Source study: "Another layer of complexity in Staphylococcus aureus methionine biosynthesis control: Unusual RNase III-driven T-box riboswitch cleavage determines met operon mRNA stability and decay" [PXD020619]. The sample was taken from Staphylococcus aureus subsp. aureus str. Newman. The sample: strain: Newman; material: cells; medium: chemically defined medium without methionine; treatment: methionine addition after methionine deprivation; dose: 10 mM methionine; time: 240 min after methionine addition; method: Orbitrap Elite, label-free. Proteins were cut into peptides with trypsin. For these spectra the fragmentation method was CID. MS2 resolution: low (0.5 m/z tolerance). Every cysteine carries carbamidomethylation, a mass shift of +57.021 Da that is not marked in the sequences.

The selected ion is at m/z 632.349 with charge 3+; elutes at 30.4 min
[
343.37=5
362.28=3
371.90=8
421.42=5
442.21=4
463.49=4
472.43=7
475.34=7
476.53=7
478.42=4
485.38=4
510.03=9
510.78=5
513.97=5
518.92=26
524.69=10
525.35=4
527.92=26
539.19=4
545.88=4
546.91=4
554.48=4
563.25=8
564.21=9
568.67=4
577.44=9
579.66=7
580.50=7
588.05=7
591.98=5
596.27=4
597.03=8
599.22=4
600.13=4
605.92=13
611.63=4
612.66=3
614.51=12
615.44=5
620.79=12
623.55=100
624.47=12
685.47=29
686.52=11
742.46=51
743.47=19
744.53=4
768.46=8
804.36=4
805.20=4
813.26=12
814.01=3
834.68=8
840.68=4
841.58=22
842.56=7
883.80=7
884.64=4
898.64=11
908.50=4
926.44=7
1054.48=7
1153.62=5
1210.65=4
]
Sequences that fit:
1) VGNPREDGTQVGPIISKK	99%
Modified residues: none
Elemental formula: C81H139N25O27
Matched intensity: 47%
Bond coverage: 10 of 17
From protein: Putative aldehyde dehydrogenase (SAV2122, Q99SD6)
Stretches of unproven order: G2-N3, R5-D7, G8-T9, P13-I14, S16-K18
Interpreted peaks:
[
343.37=5 = none
362.28=3 = y3
371.90=8 = y7^2+
421.42=5 = none
442.21=4 = none
463.49=4 = none
472.43=7 = none
475.34=7 = y4
476.53=7 = none
478.42=4 = none
485.38=4 = y9^2+
510.03=9 = y14^3+
510.78=5 = none
513.97=5 = none
518.92=26 = b10-18^2+
524.69=10 = none
525.35=4 = none
527.92=26 = b10^2+
539.19=4 = none
545.88=4 = none
546.91=4 = none
554.48=4 = none
563.25=8 = none
564.21=9 = y11^2+
568.67=4 = none
577.44=9 = b11^2+
579.66=7 = none
580.50=7 = none
588.05=7 = none
591.98=5 = none
596.27=4 = none
597.03=8 = none
599.22=4 = none
600.13=4 = none
605.92=13 = b12^2+
611.63=4 = none
612.66=3 = none
614.51=12 = none
615.44=5 = none
620.79=12 = none
623.55=100 = none
624.47=12 = none
685.47=29 = y6
686.52=11 = none
742.46=51 = y7
743.47=19 = y7 isotope
744.53=4 = none
768.46=8 = b7
804.36=4 = none
805.20=4 = none
813.26=12 = y15^2+
814.01=3 = none
834.68=8 = none
840.68=4 = none
841.58=22 = y8
842.56=7 = y8 isotope
883.80=7 = none
884.64=4 = none
898.64=11 = y17^2+
908.50=4 = b9-18
926.44=7 = b9
1054.48=7 = b10
1153.62=5 = b11
1210.65=4 = b12
]